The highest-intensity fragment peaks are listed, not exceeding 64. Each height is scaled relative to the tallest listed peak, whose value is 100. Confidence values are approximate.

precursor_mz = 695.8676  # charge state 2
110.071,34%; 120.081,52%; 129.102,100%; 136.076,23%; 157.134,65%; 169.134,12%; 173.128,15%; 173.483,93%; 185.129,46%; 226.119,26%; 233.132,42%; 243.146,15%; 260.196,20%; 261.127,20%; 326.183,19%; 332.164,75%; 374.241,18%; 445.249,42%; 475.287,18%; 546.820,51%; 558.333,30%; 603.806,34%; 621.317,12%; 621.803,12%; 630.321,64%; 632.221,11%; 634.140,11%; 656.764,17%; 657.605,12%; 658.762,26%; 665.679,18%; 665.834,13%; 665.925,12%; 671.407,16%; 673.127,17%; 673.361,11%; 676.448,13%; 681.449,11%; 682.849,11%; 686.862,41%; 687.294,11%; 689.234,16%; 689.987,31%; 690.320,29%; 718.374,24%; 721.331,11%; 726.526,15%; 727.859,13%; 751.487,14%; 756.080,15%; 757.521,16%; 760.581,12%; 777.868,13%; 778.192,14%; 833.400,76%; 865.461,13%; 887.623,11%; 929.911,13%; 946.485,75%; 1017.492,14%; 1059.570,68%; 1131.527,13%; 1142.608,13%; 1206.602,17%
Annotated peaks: 260.196: y2 +KL, 374.241: y3 +N, 475.287: y4 +T, 718.374: y6 +DQ, 833.400: y7 +D, 946.485: y8 +L, 1059.570: y9 +I, 1206.602: y10 +M(ox), 603.806: y10(2+), 185.129: b2 +AL, 332.164: b3 +M(ox), 445.249: b4 +I, 558.333: b5 +L, 673.361: b6 +D, 1017.492: b9 +DQT, 1131.527: b10 +N, 630.321: b11(2+) +K, 1142.608: y10-64, 621.317: b11-18(2+), 621.803: b11-17(2+), 157.134: a2, 686.862: precursor-18(2+), 233.132: int LM(ox)-28, 243.146: int NK, 261.127: int LM(ox)
Proposed peptide: ALM(ox)ILDDQTNKL [very high]
Monoisotopic mass: 1389.7174 Da | Intensity explained: 50% | Observed mass: 1389.721 Da

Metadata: The sample originates from Homo sapiens. The sample: run type: fraction series; strain: SK-N-MC expressing HLA-A*02:01; material: cells; health: Ewing sarcoma; treatment: interferon gamma; dose: 100 IU/mL; time: 24 h; extract: HLA class I peptides (bb7.2 immunoprecipitation); fraction: 5. Undigested sample; no protease applied. Measured on Orbitrap Fusion (HCD).